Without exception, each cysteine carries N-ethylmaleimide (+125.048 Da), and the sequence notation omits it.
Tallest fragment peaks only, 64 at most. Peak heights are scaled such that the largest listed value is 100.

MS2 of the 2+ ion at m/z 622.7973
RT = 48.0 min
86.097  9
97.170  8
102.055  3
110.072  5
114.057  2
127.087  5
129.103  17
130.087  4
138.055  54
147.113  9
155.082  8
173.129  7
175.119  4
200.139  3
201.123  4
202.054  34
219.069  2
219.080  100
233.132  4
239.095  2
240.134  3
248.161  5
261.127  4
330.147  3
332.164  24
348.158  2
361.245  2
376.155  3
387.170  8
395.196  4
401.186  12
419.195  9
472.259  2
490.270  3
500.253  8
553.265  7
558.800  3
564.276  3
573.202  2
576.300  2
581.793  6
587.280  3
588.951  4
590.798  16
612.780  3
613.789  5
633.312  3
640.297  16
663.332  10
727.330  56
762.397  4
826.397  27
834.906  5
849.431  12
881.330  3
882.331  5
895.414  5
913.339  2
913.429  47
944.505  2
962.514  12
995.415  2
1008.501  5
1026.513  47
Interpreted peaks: 219.080: b2; 727.330: y7; 1026.513: y10; 913.429: y9; 826.397: y8; 332.164: b3; 129.103: y1-H2O; 590.798: precursor-CH4SO(2+); 640.297: y6; 401.186: b4-H2O; 962.514: y10-CH4SO; 849.431: y9-CH4SO; 663.332: y7-CH4SO; 147.113: y1; 419.195: b4; 86.097: L/I immonium; 155.082: b2-CH4SO; 500.253: b5-H2O; 553.265: y5; 173.129: int(LS-CO); 1008.501: y10-H2O; 248.161: y2; 613.789: precursor-H2O(2+); 895.414: y9-H2O; 233.132: int(M[+15.9949]L-CO); 762.397: y8-CH4SO; 201.123: int(LS); 130.087: y1-NH3; 261.127: int(M[+15.9949]L); 395.196: y3; 330.147: int(M[+15.9949]LS-H2O); 587.280: y11(2+); 576.300: y6-CH4SO; 348.158: int(M[+15.9949]LS)
Sequence: AM[+15.9949]LSVSSGTM[+15.9949]TK
Assignment confidence: 99%
Molecular formula: C49H89N13O20S2 | Theoretical neutral mass: 1243.5788 Da | Bonds covered: 10 of 11 | Source protein: Intermembrane lipid transfer protein Vps13 (Vps13, A1Z713) | Order not shown by the fragments: G8-T9

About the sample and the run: Organism of origin: Drosophila melanogaster. Sample conditions: strain: S2R+; material: cells; genotype: control knockdown (lacZ dsRNA). The sample was digested using trypsin. Mass spectrometer Q Exactive Plus, fragmentation HCD.